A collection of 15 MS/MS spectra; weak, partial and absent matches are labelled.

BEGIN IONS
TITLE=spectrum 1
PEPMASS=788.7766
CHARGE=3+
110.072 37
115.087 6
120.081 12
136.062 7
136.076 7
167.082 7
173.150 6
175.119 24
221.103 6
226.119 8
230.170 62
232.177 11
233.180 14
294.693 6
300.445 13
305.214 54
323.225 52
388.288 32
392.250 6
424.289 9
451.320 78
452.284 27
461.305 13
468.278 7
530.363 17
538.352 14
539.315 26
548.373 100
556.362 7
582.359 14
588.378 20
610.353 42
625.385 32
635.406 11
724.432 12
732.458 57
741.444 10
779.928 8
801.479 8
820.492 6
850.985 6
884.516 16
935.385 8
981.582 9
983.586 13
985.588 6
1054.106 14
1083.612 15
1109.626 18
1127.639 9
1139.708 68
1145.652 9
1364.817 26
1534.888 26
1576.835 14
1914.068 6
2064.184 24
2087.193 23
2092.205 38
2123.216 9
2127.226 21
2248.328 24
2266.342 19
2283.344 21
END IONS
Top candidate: (+304.21)-FSAPK(+304.21)PQTS(+79.97)PSPK(+304.21) (confidence 0.60) or (+304.21)-FSAPK(+304.21)PQT(+79.97)SPSPK(+304.21) (confidence 0.40)
Explained peaks, assuming the first: [(120.081, "imm. F"), (305.214, "intact tag"), (424.289, "a1"), (451.320, "y1"), (452.284, "b1"), (530.363, "y2-H2O"), (539.315, "b2"), (548.373, "y2"), (582.359, "a3"), (610.353, "b3"), (635.406, "y3"), (724.432, "b8-H2O^2+"), (732.458, "y4"), (801.479, "y5-H3PO4"), (1127.639, "y8-H3PO4"), (1139.708, "b5"), (1364.817, "b7"), (1534.888, "b9-H3PO4")]

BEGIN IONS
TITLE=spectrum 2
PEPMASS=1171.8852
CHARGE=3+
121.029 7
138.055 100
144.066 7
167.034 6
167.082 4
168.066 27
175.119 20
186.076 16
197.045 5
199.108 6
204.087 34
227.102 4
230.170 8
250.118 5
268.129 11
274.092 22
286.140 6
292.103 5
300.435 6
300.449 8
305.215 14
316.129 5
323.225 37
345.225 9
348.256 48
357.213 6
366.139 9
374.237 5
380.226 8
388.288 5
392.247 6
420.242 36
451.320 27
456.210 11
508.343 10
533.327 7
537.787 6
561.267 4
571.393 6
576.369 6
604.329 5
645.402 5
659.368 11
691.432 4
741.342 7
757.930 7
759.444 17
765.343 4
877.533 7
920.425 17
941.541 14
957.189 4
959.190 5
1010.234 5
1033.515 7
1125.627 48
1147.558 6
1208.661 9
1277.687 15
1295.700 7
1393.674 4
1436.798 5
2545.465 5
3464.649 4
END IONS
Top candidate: (+304.21)-DPSSNDINGGM(+15.99)EPTPSTVST(+79.97)PSPSADLLGLR at M+1 (confidence 0.80) or (+304.21)-DPSSNDINGGM(+15.99)EPTPSTVS(+79.97)TPSPSADLLGLR at M+1 (confidence 0.05) or other (confidence 0.15)
Explained peaks, assuming the first: [(175.119, "y1"), (268.129, "TPS-H2O internal"), (286.140, "TPS internal"), (305.215, "intact tag"), (345.225, "y3"), (392.247, "a1"), (420.242, "b1"), (571.393, "y5"), (604.329, "b3"), (920.425, "b6"), (941.541, "y9"), (1033.515, "b7"), (1125.627, "y11"), (1147.558, "b8"), (1208.661, "y12-H3PO4"), (1295.700, "y13-H3PO4"), (1393.674, "y13")]

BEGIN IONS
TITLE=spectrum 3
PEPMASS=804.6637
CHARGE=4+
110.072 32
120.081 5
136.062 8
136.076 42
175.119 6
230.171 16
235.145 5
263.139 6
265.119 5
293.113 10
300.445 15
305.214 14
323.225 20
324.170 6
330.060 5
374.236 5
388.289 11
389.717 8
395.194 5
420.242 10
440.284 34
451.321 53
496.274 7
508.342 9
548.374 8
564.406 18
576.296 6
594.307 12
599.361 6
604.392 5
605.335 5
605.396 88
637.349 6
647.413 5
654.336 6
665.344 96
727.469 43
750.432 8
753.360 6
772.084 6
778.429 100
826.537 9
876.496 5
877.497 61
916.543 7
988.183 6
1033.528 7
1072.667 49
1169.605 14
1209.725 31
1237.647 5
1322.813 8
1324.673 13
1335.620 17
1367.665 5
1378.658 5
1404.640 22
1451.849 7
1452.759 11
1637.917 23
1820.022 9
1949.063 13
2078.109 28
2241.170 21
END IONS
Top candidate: (+304.21)-SADSLVEAVLIS(+79.97)EGLGRY(+79.97)ARDPK(+304.21) at M+1 (confidence 0.60) or other (confidence 0.40)
Explained peaks: [(136.076, "imm. Y"), (305.214, "intact tag"), (451.321, "y1"), (548.374, "y2"), (637.349, "a4"), (665.344, "b4"), (750.432, "a5"), (778.429, "b5"), (877.497, "b6")]

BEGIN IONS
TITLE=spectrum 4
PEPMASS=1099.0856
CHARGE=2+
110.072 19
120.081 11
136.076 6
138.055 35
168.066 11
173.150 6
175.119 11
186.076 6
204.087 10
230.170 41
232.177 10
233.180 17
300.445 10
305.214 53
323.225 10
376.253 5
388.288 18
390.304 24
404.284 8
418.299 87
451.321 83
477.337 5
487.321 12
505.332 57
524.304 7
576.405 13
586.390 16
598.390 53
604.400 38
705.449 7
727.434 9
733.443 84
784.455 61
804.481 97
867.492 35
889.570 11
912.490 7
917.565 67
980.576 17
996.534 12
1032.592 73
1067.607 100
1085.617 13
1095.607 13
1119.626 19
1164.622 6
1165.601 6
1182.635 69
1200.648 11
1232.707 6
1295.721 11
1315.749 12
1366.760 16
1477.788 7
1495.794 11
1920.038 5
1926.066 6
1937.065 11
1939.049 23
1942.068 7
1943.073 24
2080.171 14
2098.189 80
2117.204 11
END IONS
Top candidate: (+304.21)-LSVEALN(+0.98)S(+79.97)LTGEFK(+304.21) (confidence 0.90)
Explained peaks: [(120.081, "imm. F"), (305.214, "intact tag"), (390.304, "a1"), (418.299, "b1"), (451.321, "y1"), (477.337, "a2"), (487.321, "b2-H2O"), (505.332, "b2"), (576.405, "a3"), (586.390, "b3-H2O"), (598.390, "y2"), (604.400, "b3"), (705.449, "a4"), (727.434, "y3"), (733.443, "b4"), (784.455, "y4"), (804.481, "b5"), (867.492, "y5-H2O"), (889.570, "a6"), (917.565, "b6"), (980.576, "y6-H2O"), (1032.592, "b7"), (1067.607, "y7-H3PO4"), (1182.635, "y8-H3PO4"), (1295.721, "y9-H3PO4"), (1315.749, "b10-H3PO4"), (1366.760, "y10-H3PO4"), (1495.794, "y11-H3PO4")]

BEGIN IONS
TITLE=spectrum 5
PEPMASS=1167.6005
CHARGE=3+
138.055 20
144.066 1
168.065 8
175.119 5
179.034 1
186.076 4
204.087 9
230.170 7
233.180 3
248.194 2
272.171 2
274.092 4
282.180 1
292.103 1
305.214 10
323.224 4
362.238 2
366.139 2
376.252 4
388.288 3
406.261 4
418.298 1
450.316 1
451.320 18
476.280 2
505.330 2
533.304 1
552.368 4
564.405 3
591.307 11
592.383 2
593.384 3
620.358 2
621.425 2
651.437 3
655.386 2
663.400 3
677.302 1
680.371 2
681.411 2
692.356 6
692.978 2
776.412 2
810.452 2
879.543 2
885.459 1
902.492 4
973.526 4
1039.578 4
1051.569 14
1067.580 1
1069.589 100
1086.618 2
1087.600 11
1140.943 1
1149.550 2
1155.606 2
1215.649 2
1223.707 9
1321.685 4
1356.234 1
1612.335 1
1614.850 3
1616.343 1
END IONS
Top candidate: (+304.21)-GNDTPLALESTNTEK(+304.21)ETS(+79.97)LEETK(+304.21) at M+1 (confidence 0.30) or (+304.21)-GNDTPLALESTNTEK(+304.21)ET(+79.97)SLEETK(+304.21) at M+1 (confidence 0.20) or (+304.21)-GNDTPLALES(+79.97)TNTEK(+304.21)ETSLEETK(+304.21) at M+1 (confidence 0.20) or (+304.21)-GNDTPLALEST(+79.97)NTEK(+304.21)ETSLEETK(+304.21) at M+1 (confidence 0.10) or other (confidence 0.20)
Explained peaks, assuming the first: [(282.180, "PLA internal"), (305.214, "intact tag"), (362.238, "b1"), (451.320, "y1"), (476.280, "b2"), (552.368, "y2"), (591.307, "b3"), (663.400, "y3-H2O"), (681.411, "y3"), (692.356, "b4"), (810.452, "y4"), (885.459, "b6-NH3"), (902.492, "b6"), (973.526, "b7"), (1069.589, "b8-NH3"), (1086.618, "b8"), (1215.649, "b9")]

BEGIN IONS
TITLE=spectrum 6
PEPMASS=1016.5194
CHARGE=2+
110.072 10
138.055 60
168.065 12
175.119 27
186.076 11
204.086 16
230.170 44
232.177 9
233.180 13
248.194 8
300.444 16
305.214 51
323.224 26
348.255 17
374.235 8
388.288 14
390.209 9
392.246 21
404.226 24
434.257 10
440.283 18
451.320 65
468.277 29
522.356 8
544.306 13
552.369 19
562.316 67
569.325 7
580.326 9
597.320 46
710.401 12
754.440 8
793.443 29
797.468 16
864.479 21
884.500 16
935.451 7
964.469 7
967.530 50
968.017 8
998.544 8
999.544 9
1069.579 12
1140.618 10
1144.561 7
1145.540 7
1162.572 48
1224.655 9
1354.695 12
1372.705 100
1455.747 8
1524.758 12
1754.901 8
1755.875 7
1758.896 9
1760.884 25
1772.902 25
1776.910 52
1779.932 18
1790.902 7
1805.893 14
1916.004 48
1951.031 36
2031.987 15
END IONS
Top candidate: (+304.21)-YEIT(+79.97)AANSSGTTK(+304.21) at M+1 (confidence 0.99)
Explained peaks: [(305.214, "intact tag"), (440.283, "a1"), (451.320, "y1"), (468.277, "b1"), (552.369, "y2"), (569.325, "a2"), (597.320, "b2"), (710.401, "b3"), (793.443, "b4-H3PO4"), (797.468, "y5"), (864.479, "b5-H3PO4"), (884.500, "y6"), (998.544, "y7"), (999.544, "y7 13C"), (1069.579, "y8"), (1140.618, "y9")]

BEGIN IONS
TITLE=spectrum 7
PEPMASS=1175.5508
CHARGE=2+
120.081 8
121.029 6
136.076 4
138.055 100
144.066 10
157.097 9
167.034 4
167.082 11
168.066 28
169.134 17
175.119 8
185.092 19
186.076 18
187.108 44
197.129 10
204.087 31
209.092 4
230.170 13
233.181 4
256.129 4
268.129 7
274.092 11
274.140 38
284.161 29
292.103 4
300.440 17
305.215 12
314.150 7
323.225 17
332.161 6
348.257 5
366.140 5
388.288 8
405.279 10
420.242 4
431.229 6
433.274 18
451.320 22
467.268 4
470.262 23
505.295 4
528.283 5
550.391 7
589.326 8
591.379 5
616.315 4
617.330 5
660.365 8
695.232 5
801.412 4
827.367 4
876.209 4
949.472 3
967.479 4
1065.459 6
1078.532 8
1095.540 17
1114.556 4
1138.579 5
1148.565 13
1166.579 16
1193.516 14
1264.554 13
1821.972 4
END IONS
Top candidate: (+304.21)-QSS(+79.97)ASGYQAPSTPSFPVSPA (confidence 0.55) or (+304.21)-QS(+79.97)SASGYQAPSTPSFPVSPA (confidence 0.25) or (+304.21)-QSSAS(+79.97)GYQAPSTPSFPVSPA (confidence 0.15)
Explained peaks, assuming the first: [(120.081, "imm. F"), (136.076, "imm. Y"), (187.108, "y2"), (256.129, "y3-H2O"), (274.140, "y3"), (284.161, "PVS internal"), (305.215, "intact tag"), (314.150, "PSF-H2O internal"), (332.161, "PSF internal"), (405.279, "a1"), (431.229, "SFPV internal"), (433.274, "b1"), (470.262, "y5"), (528.283, "PSFPV internal"), (589.326, "b3-H3PO4"), (617.330, "y6"), (660.365, "b4-H3PO4"), (801.412, "y8"), (827.367, "b5-H2O"), (967.479, "b7-H3PO4"), (1065.459, "b7"), (1095.540, "b8-H3PO4"), (1166.579, "b9-H3PO4"), (1193.516, "b8"), (1264.554, "b9")]

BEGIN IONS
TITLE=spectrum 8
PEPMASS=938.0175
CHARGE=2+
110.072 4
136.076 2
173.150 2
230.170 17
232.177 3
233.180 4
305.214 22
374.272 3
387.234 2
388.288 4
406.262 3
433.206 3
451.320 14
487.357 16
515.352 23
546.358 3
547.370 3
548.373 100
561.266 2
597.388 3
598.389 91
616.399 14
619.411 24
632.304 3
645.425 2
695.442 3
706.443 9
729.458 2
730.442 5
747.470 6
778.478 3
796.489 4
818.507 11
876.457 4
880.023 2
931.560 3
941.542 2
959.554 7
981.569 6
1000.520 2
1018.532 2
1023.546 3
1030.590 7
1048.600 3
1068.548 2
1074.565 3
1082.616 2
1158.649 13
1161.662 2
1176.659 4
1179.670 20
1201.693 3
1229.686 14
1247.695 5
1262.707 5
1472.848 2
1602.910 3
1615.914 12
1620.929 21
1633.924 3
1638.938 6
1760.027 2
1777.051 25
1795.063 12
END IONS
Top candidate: (+304.21)-PLT(+79.97)PTYAQAPK(+304.21) (confidence 0.99)
Explained peaks: [(136.076, "imm. Y"), (305.214, "intact tag"), (374.272, "a1"), (433.206, "PTYA internal"), (451.320, "y1"), (487.357, "a2"), (515.352, "b2"), (548.373, "y2"), (561.266, "PTYAQ internal"), (598.389, "b3-H3PO4"), (619.411, "y3"), (632.304, "PTYAQA internal"), (695.442, "b4-H3PO4"), (729.458, "y4-H2O"), (730.442, "y4-NH3"), (747.470, "y4"), (796.489, "b5-H3PO4"), (818.507, "y5"), (876.457, "b5-H2O"), (959.554, "b6-H3PO4"), (981.569, "y6"), (1030.590, "b7-H3PO4"), (1082.616, "y7"), (1158.649, "b8-H3PO4"), (1161.662, "y8-H2O"), (1179.670, "y8"), (1229.686, "b9-H3PO4"), (1262.707, "y9-H3PO4")]

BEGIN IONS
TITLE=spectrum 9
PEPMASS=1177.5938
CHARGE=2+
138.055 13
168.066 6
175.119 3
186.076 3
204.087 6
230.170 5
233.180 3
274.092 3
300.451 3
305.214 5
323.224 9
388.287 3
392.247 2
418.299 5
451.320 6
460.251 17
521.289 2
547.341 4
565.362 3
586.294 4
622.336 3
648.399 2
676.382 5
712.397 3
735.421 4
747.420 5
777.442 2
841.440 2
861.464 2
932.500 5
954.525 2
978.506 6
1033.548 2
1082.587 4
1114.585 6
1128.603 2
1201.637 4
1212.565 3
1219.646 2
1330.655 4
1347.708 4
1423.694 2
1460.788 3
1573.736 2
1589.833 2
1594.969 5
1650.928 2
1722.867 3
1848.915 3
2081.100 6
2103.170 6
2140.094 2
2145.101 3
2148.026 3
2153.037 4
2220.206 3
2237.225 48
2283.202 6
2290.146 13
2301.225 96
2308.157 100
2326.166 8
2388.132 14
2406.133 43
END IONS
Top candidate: (+304.21)-LEEAGGATS(+79.97)AQIEM(+15.99)NK(+304.21) at M+1 (confidence 0.85) or other (confidence 0.15)
Explained peaks: [(305.214, "intact tag"), (418.299, "b1"), (451.320, "y1"), (547.341, "b2"), (565.362, "y2"), (648.399, "y3-CH4SO"), (676.382, "b3"), (712.397, "y3"), (747.420, "b4"), (777.442, "y4-CH4SO"), (841.440, "y4"), (861.464, "b6"), (932.500, "b7"), (954.525, "y5"), (1033.548, "b8"), (1082.587, "y6")]

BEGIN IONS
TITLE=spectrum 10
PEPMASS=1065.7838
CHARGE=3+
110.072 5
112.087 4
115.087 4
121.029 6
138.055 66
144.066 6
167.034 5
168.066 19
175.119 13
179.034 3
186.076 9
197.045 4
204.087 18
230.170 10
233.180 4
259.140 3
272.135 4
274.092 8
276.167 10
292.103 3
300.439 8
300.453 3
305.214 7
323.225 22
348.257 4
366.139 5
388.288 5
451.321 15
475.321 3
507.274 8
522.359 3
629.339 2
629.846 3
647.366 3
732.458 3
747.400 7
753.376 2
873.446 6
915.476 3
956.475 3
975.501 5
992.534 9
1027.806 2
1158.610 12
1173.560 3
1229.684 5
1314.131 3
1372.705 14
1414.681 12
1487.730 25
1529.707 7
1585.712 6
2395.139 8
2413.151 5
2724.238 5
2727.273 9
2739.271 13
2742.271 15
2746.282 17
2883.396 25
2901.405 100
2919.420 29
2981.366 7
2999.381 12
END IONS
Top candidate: (+304.21)-SDISERPS(+79.97)VDDIES(+79.97)ETGS(+79.97)TGALETR (confidence 0.50) or (+304.21)-SDISERPS(+79.97)VDDIESET(+79.97)GS(+79.97)TGALETR (confidence 0.30) or (+304.21)-SDISERPS(+79.97)VDDIES(+79.97)ET(+79.97)GSTGALETR (confidence 0.05)
Explained peaks, assuming the first: [(112.087, "imm. R-NH3"), (175.119, "y1"), (259.140, "y2-NH3"), (276.167, "y2"), (305.214, "intact tag"), (507.274, "b2"), (629.339, "b9-H3PO4^2+"), (629.846, "b9-H3PO4^2+ 13C"), (747.400, "y7"), (873.446, "y9-H3PO4"), (975.501, "b6-NH3"), (992.534, "b6"), (1158.610, "b8-H3PO4"), (1372.705, "b10-H3PO4"), (1487.730, "b11-H3PO4"), (1585.712, "b11")]

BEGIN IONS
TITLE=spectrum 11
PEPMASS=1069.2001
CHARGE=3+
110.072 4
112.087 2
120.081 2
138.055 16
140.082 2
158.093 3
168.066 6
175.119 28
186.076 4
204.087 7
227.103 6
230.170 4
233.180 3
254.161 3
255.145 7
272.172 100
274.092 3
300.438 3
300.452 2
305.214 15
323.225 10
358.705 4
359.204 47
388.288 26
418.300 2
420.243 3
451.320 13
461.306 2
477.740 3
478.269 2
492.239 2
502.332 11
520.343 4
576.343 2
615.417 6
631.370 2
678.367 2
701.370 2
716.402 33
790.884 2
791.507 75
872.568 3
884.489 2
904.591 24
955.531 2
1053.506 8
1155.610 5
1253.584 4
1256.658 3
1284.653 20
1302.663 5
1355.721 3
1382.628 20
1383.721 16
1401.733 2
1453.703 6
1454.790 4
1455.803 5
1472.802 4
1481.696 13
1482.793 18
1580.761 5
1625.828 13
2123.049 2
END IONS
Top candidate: [+304.2071]-DRAS[+79.9663]PAAAEEVVPEWASC[+45.9877]LK[+304.2071]SPR at M+2 (confidence 0.90)
Explained peaks: [(112.087, "imm. R-NH3"), (158.093, "y1-NH3"), (175.119, "y1"), (227.103, "PE internal"), (254.161, "y2-H2O"), (255.145, "y2-NH3"), (272.172, "y2"), (305.214, "intact tag"), (358.705, "b4-H3PO4^2+"), (359.204, "y3"), (420.243, "b1"), (478.269, "b7-H3PO4^2+"), (502.332, "K[+304.2071]S-H2O internal"), (520.343, "K[+304.2071]S internal"), (576.343, "b2"), (716.402, "b4-H3PO4"), (790.884, "b12^2+"), (791.507, "y4"), (884.489, "b6-H3PO4"), (904.591, "y5"), (955.531, "b7-H3PO4"), (1053.506, "b7"), (1155.610, "b9-H3PO4"), (1253.584, "b9"), (1284.653, "b10-H3PO4"), (1382.628, "b10"), (1383.721, "b11-H3PO4"), (1453.703, "a11"), (1481.696, "b11"), (1482.793, "b12-H3PO4"), (1580.761, "b12")]

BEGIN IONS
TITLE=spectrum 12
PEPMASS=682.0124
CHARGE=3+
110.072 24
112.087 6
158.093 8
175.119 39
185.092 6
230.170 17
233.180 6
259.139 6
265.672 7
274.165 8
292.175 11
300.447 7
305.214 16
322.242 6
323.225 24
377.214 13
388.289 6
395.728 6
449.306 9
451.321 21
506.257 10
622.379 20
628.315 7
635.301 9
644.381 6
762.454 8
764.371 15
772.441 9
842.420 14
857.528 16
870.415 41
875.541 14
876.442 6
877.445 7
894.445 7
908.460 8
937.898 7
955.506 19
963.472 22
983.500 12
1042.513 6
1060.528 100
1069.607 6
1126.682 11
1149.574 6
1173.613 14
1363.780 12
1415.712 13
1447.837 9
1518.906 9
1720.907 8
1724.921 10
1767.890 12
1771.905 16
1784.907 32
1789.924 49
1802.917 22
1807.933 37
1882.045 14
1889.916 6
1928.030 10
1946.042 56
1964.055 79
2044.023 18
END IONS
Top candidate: (+304.21)-RS(+79.97)GGQLPSLQEETTR at M+1 (confidence 0.99)
Explained peaks: [(112.087, "imm. R-NH3"), (158.093, "y1-NH3"), (175.119, "y1"), (259.139, "y2-NH3"), (265.672, "b2-H3PO4^2+"), (305.214, "intact tag"), (377.214, "y3"), (506.257, "y4"), (628.315, "b2"), (635.301, "y5"), (644.381, "b4-H3PO4"), (772.441, "b5-H3PO4"), (842.420, "a5"), (870.415, "b5"), (876.442, "y7"), (877.445, "y7 13C"), (955.506, "a6"), (963.472, "y8"), (983.500, "b6"), (1042.513, "y9-H2O"), (1060.528, "y9"), (1069.607, "b8-H3PO4"), (1149.574, "b8-H2O"), (1173.613, "y10"), (1415.712, "y13")]

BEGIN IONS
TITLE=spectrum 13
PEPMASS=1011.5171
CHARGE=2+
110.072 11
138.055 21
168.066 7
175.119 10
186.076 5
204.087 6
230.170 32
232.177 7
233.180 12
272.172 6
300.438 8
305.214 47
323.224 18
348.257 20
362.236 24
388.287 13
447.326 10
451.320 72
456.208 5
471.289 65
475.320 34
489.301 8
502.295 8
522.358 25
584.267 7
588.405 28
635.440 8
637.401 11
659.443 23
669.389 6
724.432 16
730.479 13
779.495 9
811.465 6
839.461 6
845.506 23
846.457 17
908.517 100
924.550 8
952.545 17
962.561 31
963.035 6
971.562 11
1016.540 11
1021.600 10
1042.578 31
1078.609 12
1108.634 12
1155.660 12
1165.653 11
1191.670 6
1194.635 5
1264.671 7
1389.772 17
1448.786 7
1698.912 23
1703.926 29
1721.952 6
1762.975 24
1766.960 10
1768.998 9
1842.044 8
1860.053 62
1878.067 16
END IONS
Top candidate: (+304.21)-PS(+79.97)PTM(+15.99)SLPSSWK(+304.21) (confidence 0.55) or (+304.21)-PSPT(+79.97)M(+15.99)SLPSSWK(+304.21) (confidence 0.40)
Explained peaks, assuming the first: [(305.214, "intact tag"), (451.320, "y1"), (471.289, "b2-H3PO4"), (502.295, "y6-H2O^2+"), (637.401, "y2"), (669.389, "b4-H3PO4"), (724.432, "y3"), (811.465, "y4"), (908.517, "y5"), (1016.540, "b7-H3PO4"), (1021.600, "y6"), (1108.634, "y7"), (1191.670, "y8-CH4SO"), (1389.772, "y10-CH4SO")]

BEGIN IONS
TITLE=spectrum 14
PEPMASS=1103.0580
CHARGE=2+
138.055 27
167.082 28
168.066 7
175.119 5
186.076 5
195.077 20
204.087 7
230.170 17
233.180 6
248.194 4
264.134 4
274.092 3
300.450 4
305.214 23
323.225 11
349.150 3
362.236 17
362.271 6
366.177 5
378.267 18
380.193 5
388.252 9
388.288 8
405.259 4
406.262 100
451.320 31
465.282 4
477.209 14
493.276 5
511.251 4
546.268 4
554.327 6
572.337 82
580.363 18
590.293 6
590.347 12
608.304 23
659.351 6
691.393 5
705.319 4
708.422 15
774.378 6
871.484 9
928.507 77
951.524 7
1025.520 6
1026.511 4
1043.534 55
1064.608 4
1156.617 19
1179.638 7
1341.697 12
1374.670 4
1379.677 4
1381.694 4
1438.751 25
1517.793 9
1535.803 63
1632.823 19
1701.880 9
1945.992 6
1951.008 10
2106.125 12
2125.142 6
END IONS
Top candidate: (+304.21)-TPS(+79.97)PPGQLNGYQEK(+304.21) at M+1 (confidence 0.50) or other (confidence 0.50)
Explained peaks: [(305.214, "intact tag"), (349.150, "GYQ internal"), (378.267, "a1"), (380.193, "PPGQ internal"), (406.262, "b1"), (451.320, "y1"), (493.276, "PPGQL internal"), (572.337, "b3-H3PO4"), (580.363, "y2"), (691.393, "y3-NH3"), (708.422, "y3"), (871.484, "y4"), (928.507, "y5"), (951.524, "b7-H3PO4"), (1025.520, "y6-NH3"), (1064.608, "b8-H3PO4"), (1517.793, "y11-NH3")]

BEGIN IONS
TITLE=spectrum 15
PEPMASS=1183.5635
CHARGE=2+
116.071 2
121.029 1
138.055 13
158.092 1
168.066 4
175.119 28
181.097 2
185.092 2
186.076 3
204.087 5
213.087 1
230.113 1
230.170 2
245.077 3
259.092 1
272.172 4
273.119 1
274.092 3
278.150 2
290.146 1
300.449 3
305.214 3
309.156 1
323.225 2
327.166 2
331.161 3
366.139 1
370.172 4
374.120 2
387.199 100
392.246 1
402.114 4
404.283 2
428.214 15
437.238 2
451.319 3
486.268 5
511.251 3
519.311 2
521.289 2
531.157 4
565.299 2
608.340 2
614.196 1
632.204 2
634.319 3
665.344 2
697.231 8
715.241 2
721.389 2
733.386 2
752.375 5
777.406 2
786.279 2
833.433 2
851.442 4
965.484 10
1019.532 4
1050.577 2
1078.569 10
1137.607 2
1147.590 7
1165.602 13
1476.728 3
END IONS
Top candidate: (+304.21)-VDGSNLEGGSQQAPLT(+79.97)PPNT (confidence 0.90)
Explained peaks: [(305.214, "intact tag"), (331.161, "y3"), (404.283, "b1"), (428.214, "y4"), (511.251, "y5-H3PO4"), (519.311, "b2"), (721.389, "y7-H3PO4"), (777.406, "b5"), (1019.532, "b7"), (1476.728, "b12")]

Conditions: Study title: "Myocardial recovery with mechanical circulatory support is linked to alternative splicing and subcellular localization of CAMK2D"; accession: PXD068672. The sample under study is from Homo sapiens. Digestion was done with trypsin. Instrument = Q Exactive HF-X. Fragment m/z values are singly charged equivalents where a charge could be assigned, and as recorded otherwise.